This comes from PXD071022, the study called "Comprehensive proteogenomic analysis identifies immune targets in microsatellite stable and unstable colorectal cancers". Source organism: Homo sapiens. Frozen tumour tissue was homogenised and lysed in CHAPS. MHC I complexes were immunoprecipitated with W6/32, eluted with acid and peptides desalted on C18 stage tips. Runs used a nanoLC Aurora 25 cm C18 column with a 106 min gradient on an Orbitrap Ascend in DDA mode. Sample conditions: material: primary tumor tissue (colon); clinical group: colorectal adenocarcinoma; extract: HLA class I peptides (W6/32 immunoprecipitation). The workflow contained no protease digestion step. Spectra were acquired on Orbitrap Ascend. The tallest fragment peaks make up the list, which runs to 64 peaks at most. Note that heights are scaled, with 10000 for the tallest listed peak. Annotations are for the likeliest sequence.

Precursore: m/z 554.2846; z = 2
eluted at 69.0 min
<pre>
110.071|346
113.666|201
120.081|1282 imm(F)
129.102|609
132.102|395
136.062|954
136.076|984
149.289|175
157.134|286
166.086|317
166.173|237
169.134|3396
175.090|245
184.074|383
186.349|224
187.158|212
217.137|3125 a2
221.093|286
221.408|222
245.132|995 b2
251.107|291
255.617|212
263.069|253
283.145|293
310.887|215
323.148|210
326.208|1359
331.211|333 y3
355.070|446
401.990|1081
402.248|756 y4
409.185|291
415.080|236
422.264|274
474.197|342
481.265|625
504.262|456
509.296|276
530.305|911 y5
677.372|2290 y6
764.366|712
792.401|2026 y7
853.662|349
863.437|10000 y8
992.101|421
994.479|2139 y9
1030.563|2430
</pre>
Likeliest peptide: LMADFQAGRV
Chance of being right: 0.99
Formula: C48H78N14O14S
Calculated monoisotopic mass: 1106.5543 Da
Backbone bonds with an ion: 7 of 9
From protein: Plectin (PLEC, Q15149)
Location: 3741-3750
Species: Homo sapiens
Precursor neutral mass: 1106.555 Da